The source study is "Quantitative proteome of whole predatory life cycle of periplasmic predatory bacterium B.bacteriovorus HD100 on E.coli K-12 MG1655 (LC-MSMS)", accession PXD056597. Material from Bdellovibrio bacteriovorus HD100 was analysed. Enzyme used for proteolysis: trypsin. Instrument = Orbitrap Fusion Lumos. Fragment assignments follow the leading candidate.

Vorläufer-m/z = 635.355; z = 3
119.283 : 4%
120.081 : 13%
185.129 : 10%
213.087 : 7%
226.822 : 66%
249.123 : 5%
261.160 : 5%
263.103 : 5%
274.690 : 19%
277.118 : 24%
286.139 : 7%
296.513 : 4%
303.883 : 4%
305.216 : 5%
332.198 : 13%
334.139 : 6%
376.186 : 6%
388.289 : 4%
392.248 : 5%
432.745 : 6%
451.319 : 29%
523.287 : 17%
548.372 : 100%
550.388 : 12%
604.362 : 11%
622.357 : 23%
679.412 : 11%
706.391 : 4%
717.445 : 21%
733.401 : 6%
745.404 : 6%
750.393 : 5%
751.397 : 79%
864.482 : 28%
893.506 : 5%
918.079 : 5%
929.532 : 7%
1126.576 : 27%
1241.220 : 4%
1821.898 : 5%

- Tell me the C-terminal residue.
  Lysine (K)

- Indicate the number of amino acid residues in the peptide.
  Number of residues: 11.

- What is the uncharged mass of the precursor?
  That works out to 1903.043 Da: (m/z − 1.00728) × 3.

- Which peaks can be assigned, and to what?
  120.081  imm(F)
261.160  int. LF
263.103  int. FD
274.690  y2++
305.216  tag ion
376.186  int. LFD
392.248  b1
451.319  y1
523.287  b2
548.372  y2
622.357  b3
679.412  y3
751.397  b4
864.482  b5
893.506  y5
1126.576  b7

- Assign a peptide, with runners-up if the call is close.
  (tmtpro)-SMVELFDVMPK(tmtpro) (near certain)

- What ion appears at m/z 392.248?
  The ion at m/z 392.248 is b1, corresponding to the first residue (S), charge 1+.